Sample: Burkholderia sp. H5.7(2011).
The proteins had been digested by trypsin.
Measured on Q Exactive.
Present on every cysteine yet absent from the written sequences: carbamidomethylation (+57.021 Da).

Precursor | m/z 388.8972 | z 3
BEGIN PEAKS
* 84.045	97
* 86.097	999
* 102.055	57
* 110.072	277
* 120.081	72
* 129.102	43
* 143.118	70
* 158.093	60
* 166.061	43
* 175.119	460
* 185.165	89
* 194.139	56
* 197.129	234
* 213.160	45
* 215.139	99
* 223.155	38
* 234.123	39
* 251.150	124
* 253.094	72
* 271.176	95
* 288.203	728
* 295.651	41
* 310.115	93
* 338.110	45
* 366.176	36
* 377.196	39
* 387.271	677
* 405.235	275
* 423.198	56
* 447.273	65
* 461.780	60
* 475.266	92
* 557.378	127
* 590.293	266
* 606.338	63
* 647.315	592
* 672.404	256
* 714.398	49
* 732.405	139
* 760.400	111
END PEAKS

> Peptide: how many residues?
10 residues in total.

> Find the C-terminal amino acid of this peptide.
R (arginine).

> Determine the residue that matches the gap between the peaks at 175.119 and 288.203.
Difference 113.084, in line with leucine or isoleucine (L/I) (residue mass 113.084).

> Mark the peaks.
ion	m/z
y1	175.119
y2	288.203
y3	387.271
y3^2	194.139
y5	557.378
y6	672.404
y7^2	405.235
y8^2	461.780
y1-NH3	158.093
y2-NH3	271.176
b4-H2O	475.266
b5-H2O	590.293
b5-H2O^2	295.651
b6-H2O	647.315
b7-H2O	760.400
a1	102.055
a2	215.139
int(LV-CO)	185.165
int(LV)	213.160
int(LH-CO)	223.155
int(LH)	251.150
int(HD)	253.094
int(HDG)	310.115
int(LHD)	366.176
int(LHDG)	423.198
immonium E-H2O	84.045
immonium L/I	86.097
immonium H	110.072

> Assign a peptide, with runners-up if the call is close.
1. ELLHDGLVLR [very high]

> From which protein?
Trehalase (WL73_07955, A0A108EXU2, Burkholderia ubonensis), residues 493 to 502 (other genes whose proteins hold it: 9).